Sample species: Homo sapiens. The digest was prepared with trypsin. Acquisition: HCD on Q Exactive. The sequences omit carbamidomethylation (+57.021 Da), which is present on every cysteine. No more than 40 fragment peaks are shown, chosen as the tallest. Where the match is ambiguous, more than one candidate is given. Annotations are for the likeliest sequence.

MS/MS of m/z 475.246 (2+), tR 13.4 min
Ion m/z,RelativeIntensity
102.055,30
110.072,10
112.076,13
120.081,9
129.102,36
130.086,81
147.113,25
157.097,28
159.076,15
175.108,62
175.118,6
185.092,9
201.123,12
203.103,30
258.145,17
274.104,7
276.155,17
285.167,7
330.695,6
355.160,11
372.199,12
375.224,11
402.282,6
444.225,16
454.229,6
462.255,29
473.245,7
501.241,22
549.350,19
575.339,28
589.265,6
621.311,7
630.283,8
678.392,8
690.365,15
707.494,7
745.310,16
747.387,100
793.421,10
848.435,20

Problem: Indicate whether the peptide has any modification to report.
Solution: No.

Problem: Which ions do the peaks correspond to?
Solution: 147.113 y1, 276.155 y2, 375.224 y3, 462.255 y4, 575.339 y5, 690.365 y6, 747.387 y7, 848.435 y8, 203.103 b2, 129.102 y1-H2O, 130.086 y1-NH3, 258.145 y2-H2O, 185.092 b2-H2O, 175.108 a2, 159.076 TG internal, 201.123 IS internal, 274.104 TGD internal, 102.055 immonium E

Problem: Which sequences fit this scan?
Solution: TTGDISVEK
Match probability: 99%

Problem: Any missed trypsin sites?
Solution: Count: 0.

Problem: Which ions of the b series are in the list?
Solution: b2.